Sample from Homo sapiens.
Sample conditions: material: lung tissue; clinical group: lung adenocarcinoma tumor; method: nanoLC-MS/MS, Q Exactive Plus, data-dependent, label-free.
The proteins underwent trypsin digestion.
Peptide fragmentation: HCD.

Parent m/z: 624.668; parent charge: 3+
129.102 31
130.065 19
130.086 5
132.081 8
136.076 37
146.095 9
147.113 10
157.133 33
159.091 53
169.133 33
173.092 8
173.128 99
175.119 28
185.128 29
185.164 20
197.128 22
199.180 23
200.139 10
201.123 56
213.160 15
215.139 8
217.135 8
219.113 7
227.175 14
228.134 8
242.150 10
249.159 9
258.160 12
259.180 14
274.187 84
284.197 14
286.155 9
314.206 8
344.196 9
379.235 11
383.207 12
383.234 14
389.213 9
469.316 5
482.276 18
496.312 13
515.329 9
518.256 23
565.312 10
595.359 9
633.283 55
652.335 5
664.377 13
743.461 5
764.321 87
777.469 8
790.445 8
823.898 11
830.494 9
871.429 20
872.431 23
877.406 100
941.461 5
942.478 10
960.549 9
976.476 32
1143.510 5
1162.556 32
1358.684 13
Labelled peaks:
175.12  y1
274.19  y2
389.21  y3
518.26  y4
633.28  y5
764.32  y6
877.41  y7
976.48  y8
1162.56  y9
1358.68  y11
201.12  b2
314.21  b3
496.31  b5-H2O
173.13  a2
169.13  int PV-CO
185.16  int VL-CO
197.13  int PV
199.18  int LL-CO
213.16  int VL
227.18  int LL
258.16  int VW-CO
286.16  int VW
383.21  int PVW
482.28  int PVWV
595.36  int PVWVL
159.09  Imm-W
Best candidate: SLLSLPVWVLMDEDVR - 0.99
Modified residues: none
Calculated monoisotopic mass: 1870.9863 Da
Source protein: Neutrophil cytosol factor 4 (NCF4, Q15080)
Protein positions: 115-130
Neutral mass: 1870.982 Da
Order not fixed by the main ion series: S1-L2, S4-L5, P6-V7